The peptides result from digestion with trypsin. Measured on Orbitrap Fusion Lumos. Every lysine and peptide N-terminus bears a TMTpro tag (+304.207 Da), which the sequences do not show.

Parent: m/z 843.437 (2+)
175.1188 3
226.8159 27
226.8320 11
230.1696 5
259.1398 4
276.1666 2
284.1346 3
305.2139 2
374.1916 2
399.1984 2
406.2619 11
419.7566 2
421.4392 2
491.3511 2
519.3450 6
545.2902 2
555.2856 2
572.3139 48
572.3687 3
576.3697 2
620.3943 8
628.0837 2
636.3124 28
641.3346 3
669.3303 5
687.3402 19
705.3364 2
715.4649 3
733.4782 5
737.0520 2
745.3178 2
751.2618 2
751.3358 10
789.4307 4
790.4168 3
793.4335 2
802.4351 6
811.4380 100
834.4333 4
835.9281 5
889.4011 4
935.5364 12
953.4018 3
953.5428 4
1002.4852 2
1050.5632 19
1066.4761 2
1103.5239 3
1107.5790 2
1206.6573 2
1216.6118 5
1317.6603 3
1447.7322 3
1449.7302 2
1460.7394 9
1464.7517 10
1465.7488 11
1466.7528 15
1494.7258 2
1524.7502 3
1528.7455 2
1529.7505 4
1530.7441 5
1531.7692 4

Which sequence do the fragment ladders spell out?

The uncharged mass of the precursor at m/z 843.437 (2+) is 1684.859 Da.

The y ions, taken from the C-terminus, build up from water plus a proton (19.018):
y1 175.1188: +156.1010 = R
y2 276.1666: +101.0478 = T
y 636.3124: +360.1458 = a stretch of undetermined residues
y 751.3358: +115.0234 = perhaps D
y 953.4018: +202.0660 = possibly A + M, or C + V, or D + S
y 1066.4761: +113.0743 = L/I
From: last y ion; to: whole peptide (MH+); difference: 619.39 = a stretch of undetermined residues

Series: b; read from: N-terminus; start: a proton (1.007):
b1 406.2619: +405.2546 = T with the terminal +304.21
b2 519.3450: +113.0831 = L/I
b3 620.3943: +101.0493 = T
b4 733.4782: +113.0839 = L/I
b6 935.5364: +202.0582 = possibly A + M, or C + V, or D + S
b7 1050.5632: +115.0268 = perhaps D
b8 1107.5790: +57.0158 = G
b9 1206.6573: +99.0783 = V

Given the precursor mass, the b ion at 1206.6573 and the y ion at 276.1666 break bonds that are 204.05 apart: possibly C + T, or G + M(+15.99)

The steps fix TLTL<gap 202.0582><gap 115.0268>GV<gap 204.05>TR, where a mass stands for residues that they leave open. I and L are not distinguished.

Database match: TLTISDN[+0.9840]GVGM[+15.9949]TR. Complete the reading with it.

The gap of 202.0582 is SD, calculated 202.059.
The gap of 115.0268 is N[+0.9840], calculated 115.027.
The gap of 204.05 is GM[+15.9949], calculated 204.057.
The peptide's calculated mass is 1684.863 Da.

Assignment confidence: almost certain
Peak identities: 175.1188 y1, 276.1666 y2, 636.3124 y6, 751.3358 y7, 953.4018 y9, 1066.4761 y10, 406.2619 b1, 519.3450 b2, 620.3943 b3, 733.4782 b4, 935.5364 b6, 1050.5632 b7, 1107.5790 b8, 1206.6573 b9, 259.1398 y2-NH3, 572.3139 y6-CH4SO, 687.3402 y7-CH4SO, 889.4011 y9-CH4SO, 1002.4852 y10-CH4SO, 1216.6118 y12-CH4SO, 715.4649 b4-H2O, 1494.7258 b12-NH3, 491.3511 a2, 811.4380 precursor-CH4SO²⁺, 834.4333 precursor-H2O²⁺, 305.2139 cleaved tag